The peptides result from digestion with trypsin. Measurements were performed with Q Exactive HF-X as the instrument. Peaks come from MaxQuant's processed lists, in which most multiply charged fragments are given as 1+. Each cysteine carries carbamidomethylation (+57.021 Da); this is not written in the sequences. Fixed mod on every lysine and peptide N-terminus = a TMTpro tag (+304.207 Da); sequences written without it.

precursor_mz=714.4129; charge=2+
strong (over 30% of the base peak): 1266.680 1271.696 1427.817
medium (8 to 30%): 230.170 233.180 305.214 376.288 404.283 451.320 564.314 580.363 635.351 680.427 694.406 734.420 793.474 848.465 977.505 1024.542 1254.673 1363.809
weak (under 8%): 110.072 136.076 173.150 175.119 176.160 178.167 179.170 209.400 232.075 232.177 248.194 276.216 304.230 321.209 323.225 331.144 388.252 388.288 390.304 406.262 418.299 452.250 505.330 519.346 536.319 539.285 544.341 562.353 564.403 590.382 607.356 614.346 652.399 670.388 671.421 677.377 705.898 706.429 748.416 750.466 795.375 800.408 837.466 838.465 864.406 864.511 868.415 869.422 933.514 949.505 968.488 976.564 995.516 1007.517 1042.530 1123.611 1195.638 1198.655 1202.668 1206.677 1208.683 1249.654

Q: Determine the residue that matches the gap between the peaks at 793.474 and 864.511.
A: Measured gap 71.037 versus residue mass 71.037: a match to alanine (A).

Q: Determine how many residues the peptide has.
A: Its length is 7 residues.

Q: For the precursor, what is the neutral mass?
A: Take the m/z, subtract 1.00728, multiply what remains by 2, and you get 1426.811 Da.

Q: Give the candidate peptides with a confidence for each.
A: VCAVNEK
Confidence: 99%

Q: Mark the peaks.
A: 451.320 y1 | 580.363 y2 | 694.406 y3 | 793.474 y4 | 864.511 y5 | 1024.542 y6 | 404.283 b1 | 564.314 b2 | 635.351 b3 | 734.420 b4 | 848.465 b5 | 977.505 b6 | 562.353 y2-H2O | 677.377 y3-NH3 | 1007.517 y6-NH3 | 376.288 a1 | 536.319 a2 | 607.356 a3 | 706.429 a4 | 949.505 a6 | 705.898 precursor-NH3++ | 1427.817 precursor | 331.144 int(CAV) | 305.214 cleaved tag

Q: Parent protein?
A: Titin (TTN, A0A9F5I8Y1), residues 24661 to 24667.

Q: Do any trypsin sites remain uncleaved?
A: Missed cleavages: none.